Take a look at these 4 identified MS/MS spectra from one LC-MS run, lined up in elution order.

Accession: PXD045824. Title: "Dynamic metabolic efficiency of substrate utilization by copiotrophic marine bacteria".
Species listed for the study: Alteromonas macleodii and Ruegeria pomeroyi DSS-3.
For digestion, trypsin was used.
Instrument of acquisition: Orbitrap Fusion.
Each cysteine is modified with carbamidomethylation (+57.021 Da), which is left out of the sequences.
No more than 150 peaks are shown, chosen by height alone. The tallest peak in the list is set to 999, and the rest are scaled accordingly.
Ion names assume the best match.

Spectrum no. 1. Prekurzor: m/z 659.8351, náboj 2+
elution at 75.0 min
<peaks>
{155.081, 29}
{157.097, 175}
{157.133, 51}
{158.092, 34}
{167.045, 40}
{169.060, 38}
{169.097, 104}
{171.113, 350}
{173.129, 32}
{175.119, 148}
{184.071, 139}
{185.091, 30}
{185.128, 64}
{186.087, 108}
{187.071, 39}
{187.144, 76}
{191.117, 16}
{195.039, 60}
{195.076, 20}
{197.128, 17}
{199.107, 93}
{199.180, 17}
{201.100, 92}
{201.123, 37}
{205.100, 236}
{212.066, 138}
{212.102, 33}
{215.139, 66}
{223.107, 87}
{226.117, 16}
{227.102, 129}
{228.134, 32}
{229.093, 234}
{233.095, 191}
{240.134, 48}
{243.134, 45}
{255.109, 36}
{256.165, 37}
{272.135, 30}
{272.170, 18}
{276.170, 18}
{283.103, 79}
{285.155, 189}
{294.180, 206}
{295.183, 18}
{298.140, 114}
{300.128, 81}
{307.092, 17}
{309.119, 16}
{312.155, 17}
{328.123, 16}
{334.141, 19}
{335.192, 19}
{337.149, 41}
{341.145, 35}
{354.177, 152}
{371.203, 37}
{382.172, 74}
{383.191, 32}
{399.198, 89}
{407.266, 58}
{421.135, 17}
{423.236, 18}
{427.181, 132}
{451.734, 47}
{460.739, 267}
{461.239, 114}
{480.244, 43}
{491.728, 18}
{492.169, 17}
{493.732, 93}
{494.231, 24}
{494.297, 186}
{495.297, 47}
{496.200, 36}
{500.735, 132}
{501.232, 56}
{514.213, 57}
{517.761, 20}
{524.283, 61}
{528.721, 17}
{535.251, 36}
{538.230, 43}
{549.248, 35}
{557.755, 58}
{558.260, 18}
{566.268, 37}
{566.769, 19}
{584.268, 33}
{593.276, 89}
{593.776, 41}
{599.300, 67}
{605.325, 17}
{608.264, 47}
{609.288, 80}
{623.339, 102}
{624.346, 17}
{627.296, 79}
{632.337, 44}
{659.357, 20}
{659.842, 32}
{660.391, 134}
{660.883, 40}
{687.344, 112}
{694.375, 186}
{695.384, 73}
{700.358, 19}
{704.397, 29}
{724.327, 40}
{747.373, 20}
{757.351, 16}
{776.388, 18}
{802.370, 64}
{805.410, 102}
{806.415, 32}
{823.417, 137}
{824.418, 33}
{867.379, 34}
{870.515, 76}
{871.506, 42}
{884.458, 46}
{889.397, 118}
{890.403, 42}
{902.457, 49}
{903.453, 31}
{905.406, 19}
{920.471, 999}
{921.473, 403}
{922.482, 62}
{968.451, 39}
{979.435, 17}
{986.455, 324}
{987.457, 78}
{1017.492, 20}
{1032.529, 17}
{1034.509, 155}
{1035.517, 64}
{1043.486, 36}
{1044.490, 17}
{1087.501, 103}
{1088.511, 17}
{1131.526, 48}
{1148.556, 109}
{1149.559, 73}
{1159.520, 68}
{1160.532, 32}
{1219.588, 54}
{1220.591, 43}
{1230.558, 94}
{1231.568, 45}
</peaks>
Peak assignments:
920.471 → y8
921.473 → y8 13C
171.113 → b2
460.739 → y8²⁺
294.180 → y2
285.155 → b3
494.297 → y4
694.375 → y6
1034.509 → y9
823.417 → y7
427.181 → int(PEAE)
461.239 → y8²⁺ 13C
298.140 → int(PEA)
1148.556 → y10
805.410 → y7-H2O
623.339 → y5
399.198 → b4
300.128 → int(ANN)
627.296 → int(PEAESL)
382.172 → b4-NH3
1149.559 → y10 13C
695.384 → y6 13C
1035.517 → y9 13C
922.482 → y8 13C2
407.266 → y3
514.213 → int(PEAES)
1219.588 → y11
902.457 → y8-H2O
1131.526 → y10-NH3
451.734 → y8-H2O²⁺
608.264 → b6-NH3
495.297 → y4 13C
1220.591 → y11 13C
566.268 → y10-NH3²⁺
371.203 → a4
341.145 → int(NPE)
824.418 → y7 13C
806.415 → y7-H2O 13C
903.453 → y8-H2O 13C
517.761 → y9²⁺
1017.492 → y9-NH3
566.769 → y10-NH3²⁺ 13C
276.170 → y2-H2O
295.183 → y2 13C
605.325 → y5-H2O
624.346 → y5 13C
Likeliest peptide: VANNPEAESLFK
Conf.: firm
Chemical formula: C58H91N15O20; Calculated monoisotopic mass: 1317.6565 Da; Error: -0.6 ppm; Explained intensity: 46%; Protein: Dihydroxy-acid dehydratase (ilvD, Q5LN98); Species: Ruegeria pomeroyi
Further peaks fit a co-eluting peptide: TMTPSDYTTFR, charge 2, m/z 660.30; its peaks: y1 175.119, b2 233.095, b3 334.141, y3 423.236, y4 524.283, y5 687.344, y6 802.370, y7 889.397, y8 986.455, y9 1087.501

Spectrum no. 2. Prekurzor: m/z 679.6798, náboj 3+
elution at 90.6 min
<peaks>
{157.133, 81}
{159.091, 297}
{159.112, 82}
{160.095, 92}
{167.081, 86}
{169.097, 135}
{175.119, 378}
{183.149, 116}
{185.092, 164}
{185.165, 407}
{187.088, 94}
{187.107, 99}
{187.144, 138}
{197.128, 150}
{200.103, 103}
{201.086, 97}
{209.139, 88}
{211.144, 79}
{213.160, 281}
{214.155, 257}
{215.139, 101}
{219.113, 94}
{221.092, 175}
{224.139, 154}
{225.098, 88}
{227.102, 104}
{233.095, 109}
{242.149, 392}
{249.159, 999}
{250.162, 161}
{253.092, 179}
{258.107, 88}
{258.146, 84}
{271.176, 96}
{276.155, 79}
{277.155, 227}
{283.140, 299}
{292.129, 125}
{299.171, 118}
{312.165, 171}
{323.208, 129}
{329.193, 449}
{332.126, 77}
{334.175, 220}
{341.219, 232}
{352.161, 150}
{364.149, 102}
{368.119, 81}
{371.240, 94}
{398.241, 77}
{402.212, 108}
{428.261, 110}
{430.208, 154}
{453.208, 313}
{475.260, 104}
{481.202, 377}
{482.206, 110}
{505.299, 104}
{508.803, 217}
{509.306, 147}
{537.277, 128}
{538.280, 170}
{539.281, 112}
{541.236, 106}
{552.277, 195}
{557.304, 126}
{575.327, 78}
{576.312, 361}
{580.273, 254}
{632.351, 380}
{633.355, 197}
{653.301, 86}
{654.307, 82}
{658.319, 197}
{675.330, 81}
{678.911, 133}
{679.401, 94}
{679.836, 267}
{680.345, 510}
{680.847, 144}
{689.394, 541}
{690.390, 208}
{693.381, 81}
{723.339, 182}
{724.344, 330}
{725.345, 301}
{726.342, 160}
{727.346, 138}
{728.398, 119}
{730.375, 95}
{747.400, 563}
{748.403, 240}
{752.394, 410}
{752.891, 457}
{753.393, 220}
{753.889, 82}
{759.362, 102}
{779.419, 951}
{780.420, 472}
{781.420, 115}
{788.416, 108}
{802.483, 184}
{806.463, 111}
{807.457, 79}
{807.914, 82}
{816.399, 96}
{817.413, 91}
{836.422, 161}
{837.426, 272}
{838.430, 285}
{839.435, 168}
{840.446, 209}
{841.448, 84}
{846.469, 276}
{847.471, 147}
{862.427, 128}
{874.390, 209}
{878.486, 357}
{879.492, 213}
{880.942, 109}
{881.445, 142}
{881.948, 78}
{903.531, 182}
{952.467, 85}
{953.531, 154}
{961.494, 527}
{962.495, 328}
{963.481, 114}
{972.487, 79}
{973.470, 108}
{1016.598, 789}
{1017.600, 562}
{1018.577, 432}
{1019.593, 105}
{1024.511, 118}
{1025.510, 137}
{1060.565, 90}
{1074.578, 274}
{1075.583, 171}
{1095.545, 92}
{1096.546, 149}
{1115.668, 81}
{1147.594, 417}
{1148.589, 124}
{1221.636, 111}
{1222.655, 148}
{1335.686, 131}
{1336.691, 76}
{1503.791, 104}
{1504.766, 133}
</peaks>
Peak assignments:
249.159 → a2
747.400 → y8
961.494 → y10
752.891 → y15²⁺ 13C
752.394 → y15²⁺
962.495 → y10 13C
283.140 → int(PAN)
846.469 → y9
1074.578 → y11
748.403 → y8 13C
277.155 → b2
334.175 → b3
753.393 → y15²⁺ 13C2
658.319 → int(PANFLD)
1075.583 → y11 13C
250.162 → a2 13C
430.208 → int(PANF)
847.471 → y9 13C
881.445 → b18²⁺
1335.686 → y13
292.129 → int(YGA)
1221.636 → y12
880.942 → y18²⁺
1503.791 → y15
505.299 → y4
730.375 → y8-NH3
258.107 → int(GAE)
258.146 → y2-H2O
753.889 → y15²⁺ 13C3
807.914 → y16-H2O²⁺
276.155 → y2
881.948 → b18²⁺ 13C
1336.691 → y13 13C
Likeliest peptide: LYGAEPANFLDVGGGATKEK
Conf.: firm
Chemical formula: C91H141N23O30; Calculated monoisotopic mass: 2036.0215 Da; Error: -1.9 ppm; Explained intensity: 25%; Protein: Succinate--CoA ligase [ADP-forming] subunit beta (sucC, Q5LXC4); Species: Ruegeria pomeroyi

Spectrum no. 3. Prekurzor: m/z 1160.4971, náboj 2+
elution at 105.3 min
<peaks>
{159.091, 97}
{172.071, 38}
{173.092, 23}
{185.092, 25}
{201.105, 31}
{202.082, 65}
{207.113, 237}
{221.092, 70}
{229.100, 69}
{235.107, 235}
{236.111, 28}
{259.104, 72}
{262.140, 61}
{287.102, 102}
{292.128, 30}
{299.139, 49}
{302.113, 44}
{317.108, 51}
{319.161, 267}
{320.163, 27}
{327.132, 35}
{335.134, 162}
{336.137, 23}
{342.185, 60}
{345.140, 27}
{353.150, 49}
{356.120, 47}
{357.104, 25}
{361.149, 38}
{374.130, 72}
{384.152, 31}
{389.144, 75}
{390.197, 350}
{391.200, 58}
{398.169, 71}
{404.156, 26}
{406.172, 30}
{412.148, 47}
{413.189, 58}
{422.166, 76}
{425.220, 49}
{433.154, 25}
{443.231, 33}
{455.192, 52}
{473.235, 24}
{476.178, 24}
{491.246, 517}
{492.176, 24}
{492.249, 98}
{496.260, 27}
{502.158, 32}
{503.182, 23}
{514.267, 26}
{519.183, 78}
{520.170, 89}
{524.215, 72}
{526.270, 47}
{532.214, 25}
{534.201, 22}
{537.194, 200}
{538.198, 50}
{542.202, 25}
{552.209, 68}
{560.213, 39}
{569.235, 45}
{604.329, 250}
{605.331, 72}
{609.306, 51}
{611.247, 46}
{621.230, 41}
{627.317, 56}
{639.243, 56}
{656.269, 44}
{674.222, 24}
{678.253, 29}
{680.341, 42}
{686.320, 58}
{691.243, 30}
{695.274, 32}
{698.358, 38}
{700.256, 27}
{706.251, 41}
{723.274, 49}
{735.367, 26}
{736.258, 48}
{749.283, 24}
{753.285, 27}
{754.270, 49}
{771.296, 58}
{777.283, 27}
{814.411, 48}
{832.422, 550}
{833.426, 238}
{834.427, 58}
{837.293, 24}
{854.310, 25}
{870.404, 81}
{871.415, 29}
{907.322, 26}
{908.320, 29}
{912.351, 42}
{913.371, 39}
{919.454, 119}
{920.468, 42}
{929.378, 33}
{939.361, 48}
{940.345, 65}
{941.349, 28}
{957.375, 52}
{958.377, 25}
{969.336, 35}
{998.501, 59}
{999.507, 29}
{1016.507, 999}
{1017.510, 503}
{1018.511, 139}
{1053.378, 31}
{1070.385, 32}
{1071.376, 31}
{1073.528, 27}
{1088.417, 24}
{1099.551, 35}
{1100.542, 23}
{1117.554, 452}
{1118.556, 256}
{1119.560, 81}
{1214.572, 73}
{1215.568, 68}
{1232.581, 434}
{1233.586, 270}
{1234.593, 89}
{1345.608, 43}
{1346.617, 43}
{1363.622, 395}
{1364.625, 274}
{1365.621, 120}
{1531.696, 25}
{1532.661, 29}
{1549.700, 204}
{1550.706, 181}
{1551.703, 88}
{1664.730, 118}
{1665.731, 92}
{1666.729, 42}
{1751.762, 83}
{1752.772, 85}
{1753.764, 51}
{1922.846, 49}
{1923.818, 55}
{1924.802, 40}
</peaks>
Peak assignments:
1016.507 → y10
832.422 → y8
491.246 → y5
1017.510 → y10 13C
1117.554 → y11
1232.581 → y12
1363.622 → y13
390.197 → y4
1364.625 → y13 13C
1233.586 → y12 13C
319.161 → y3
1118.556 → y11 13C
604.329 → y6
833.426 → y8 13C
207.113 → a2
235.107 → b2
1549.700 → y14
1550.706 → y14 13C
335.134 → int(YGN)
1018.511 → y10 13C2
1365.621 → y13 13C2
919.454 → y9
1664.730 → y15
492.249 → y5 13C
159.091 → immonium W
1665.731 → y15 13C
1234.593 → y12 13C2
1551.703 → y14 13C2
1752.772 → y16 13C
1751.762 → y16
1119.560 → y11 13C2
422.166 → int(YGNS)
389.144 → int(SDW)
1214.572 → y12-H2O
259.104 → int(GNS)
374.130 → int(GNSD)
605.331 → y6 13C
398.169 → b3
221.092 → int(YG)
229.100 → int(PM)
552.209 → b5-NH3
1215.568 → y12-H2O 13C
202.082 → int(NS)
940.345 → b8-NH3
262.140 → y2
342.185 → int(PML)
998.501 → y10-H2O
391.200 → y4 13C
771.296 → b7
834.427 → y8 13C2
627.317 → int(PSPMLT)
639.243 → b6-NH3
957.375 → b8
455.192 → b4
1753.764 → y16 13C2
317.108 → int(NSD)
754.270 → b7-NH3
299.139 → int(YY-CO)
814.411 → y8-H2O
939.361 → b8-H2O
526.270 → int(PSPML)
569.235 → b5
302.113 → int(DW)
656.269 → b6
1345.608 → y13-H2O
1346.617 → y13-H2O 13C
1666.729 → y15 13C2
172.071 → int(GN)
327.132 → int(YY)
1099.551 → y11-H2O
443.231 → int(PMLT)
929.378 → a8
384.152 → int(YYG)
201.105 → int(PM-CO)
999.507 → y10-H2O 13C
1532.661 → y14-NH3
941.349 → b8-NH3 13C
236.111 → b2 13C
345.140 → int(TAGD)
753.285 → b7-H2O
320.163 → y3 13C
735.367 → y7
514.267 → int(PMLTA)
958.377 → b8 13C
1531.696 → y14-H2O
185.092 → int(PS)
433.154 → int(DWM)
1088.417 → b9
473.235 → y5-H2O
173.092 → int(TA)
336.137 → int(YGN) 13C
534.201 → int(WMDT)
Likeliest peptide: AYYGNSDWMDTPSPMLTAGDK
Conf.: firm
Chemical formula: C101H146N24O35S2; Calculated monoisotopic mass: 2318.9824 Da; Error: -1.2 ppm; Explained intensity: 81%; Protein: Oligopeptide ABC transporter, periplasmic oligopeptide-binding protein (SPO0706, Q5LVJ5); Species: Ruegeria pomeroyi

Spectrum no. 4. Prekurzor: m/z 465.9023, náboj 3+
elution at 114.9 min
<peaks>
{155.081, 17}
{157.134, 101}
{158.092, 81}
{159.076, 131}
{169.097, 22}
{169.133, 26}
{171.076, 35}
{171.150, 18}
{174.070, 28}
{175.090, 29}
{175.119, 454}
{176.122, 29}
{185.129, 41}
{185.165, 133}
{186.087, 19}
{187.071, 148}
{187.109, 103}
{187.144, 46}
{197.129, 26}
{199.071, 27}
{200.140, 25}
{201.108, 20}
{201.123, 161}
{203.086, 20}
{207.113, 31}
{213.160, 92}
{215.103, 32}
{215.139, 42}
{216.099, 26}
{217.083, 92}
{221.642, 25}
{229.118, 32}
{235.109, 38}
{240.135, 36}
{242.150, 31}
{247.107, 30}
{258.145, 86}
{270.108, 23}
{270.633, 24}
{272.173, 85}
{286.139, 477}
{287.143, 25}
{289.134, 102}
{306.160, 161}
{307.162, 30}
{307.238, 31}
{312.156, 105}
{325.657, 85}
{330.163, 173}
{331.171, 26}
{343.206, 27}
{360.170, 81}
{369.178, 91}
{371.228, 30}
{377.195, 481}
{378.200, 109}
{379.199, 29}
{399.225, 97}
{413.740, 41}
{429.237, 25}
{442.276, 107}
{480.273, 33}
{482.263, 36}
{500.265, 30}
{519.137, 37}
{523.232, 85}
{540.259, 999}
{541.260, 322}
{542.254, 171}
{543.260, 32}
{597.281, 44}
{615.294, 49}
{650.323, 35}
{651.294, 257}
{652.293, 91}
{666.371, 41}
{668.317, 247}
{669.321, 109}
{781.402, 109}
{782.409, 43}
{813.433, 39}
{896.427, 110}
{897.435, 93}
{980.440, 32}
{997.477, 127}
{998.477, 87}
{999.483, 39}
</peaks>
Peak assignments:
540.259 → y4
377.195 → y3
286.139 → b3
175.119 → y1
541.260 → y4 13C
651.294 → y5-NH3
668.317 → y5
330.163 → int(LTD)
306.160 → y2
201.123 → int(DL-CO)
187.071 → b2
185.165 → int(VL-CO)
159.076 → a2
997.477 → y8
896.427 → y7
781.402 → y6
378.200 → y3 13C
669.321 → y5 13C
312.156 → int(LTD-H2O)
187.109 → int(DV-CO)
289.134 → y2-NH3
399.225 → b4
897.435 → y7 13C
213.160 → int(VL)
217.083 → int(TD)
652.293 → y5-NH3 13C
998.477 → y8 13C
258.145 → a3
523.232 → y4-NH3
158.092 → y1-NH3
360.170 → y3-NH3
615.294 → b6
187.144 → int(LT-CO)
597.281 → b6-H2O
782.409 → y6 13C
215.139 → int(LT)
999.483 → y8 13C2
235.109 → int(YA)
482.263 → b5-H2O
980.440 → y8-NH3
229.118 → int(DL)
215.103 → int(DV)
242.150 → int(LQ)
207.113 → int(YA-CO)
307.162 → y2 13C
500.265 → b5
371.228 → a4
176.122 → y1 13C
175.090 → int(AM-CO)
199.071 → int(TD-H2O)
197.129 → int(LT-H2O)
429.237 → int(DVLT)
287.143 → b3 13C
270.633 → y4²⁺
203.086 → int(AM)
Likeliest peptide: ADVLTDLQYAMR
Conf.: firm
Chemical formula: C60H98N16O20S; Calculated monoisotopic mass: 1394.6864 Da; Error: -1.0 ppm; Explained intensity: 83%; Protein: Efflux pump membrane transporter (SPO1397, Q5LTL7); Species: Ruegeria pomeroyi